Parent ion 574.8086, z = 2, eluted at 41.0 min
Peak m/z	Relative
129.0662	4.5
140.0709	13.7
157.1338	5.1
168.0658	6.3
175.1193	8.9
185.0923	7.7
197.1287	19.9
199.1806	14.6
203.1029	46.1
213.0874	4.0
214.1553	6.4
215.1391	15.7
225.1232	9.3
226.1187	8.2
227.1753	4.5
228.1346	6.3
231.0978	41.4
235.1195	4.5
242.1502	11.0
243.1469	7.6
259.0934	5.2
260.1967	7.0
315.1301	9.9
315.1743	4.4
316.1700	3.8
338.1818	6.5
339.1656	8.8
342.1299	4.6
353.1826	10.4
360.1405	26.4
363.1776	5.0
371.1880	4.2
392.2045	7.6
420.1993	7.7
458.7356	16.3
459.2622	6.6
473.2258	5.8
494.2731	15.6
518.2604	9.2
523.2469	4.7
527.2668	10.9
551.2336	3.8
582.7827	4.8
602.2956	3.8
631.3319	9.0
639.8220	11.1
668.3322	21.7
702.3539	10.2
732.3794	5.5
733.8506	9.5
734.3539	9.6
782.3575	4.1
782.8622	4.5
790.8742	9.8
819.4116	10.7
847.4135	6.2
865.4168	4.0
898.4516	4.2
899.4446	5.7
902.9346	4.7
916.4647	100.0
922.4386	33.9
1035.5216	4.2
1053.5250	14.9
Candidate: LLGYQDGQVR
Confidence in the match: 90%
Mods: none | Calculated monoisotopic mass: 1147.5986 Da | Matched intensity: 13% | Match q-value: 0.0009 | Observed mass: 1147.603 Da
Peaks accounted for: 175.1193: y_1; 199.1806: a_2; 227.1753: b_2; 518.2604: y_9++; 702.3539: y_6; 847.4135: y_7-H2O; 865.4168: y_7; 922.4386: y_8; 1035.5216: y_9
Apparently also in the isolation window: TEEIQLNMGPQHPSTHGVYR (4+), giving 231.0978: b_2; 338.1818: y_2; 360.1405: b_3; 473.2258: b_4; 494.2731: y_4; 631.3319: y_5; 732.3794: y_6; 819.4116: y_7; 916.4647: y_8; 1053.5250: y_9

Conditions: Sampled organism(s): Moorella thermoacetica ATCC 39073. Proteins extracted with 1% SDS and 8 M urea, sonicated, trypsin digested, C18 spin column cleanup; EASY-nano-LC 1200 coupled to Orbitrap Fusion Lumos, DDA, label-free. The sample: strain: ATCC 39073. For digestion, trypsin was used. Instrument used: Orbitrap Fusion Lumos. Fragmentation used: HCD.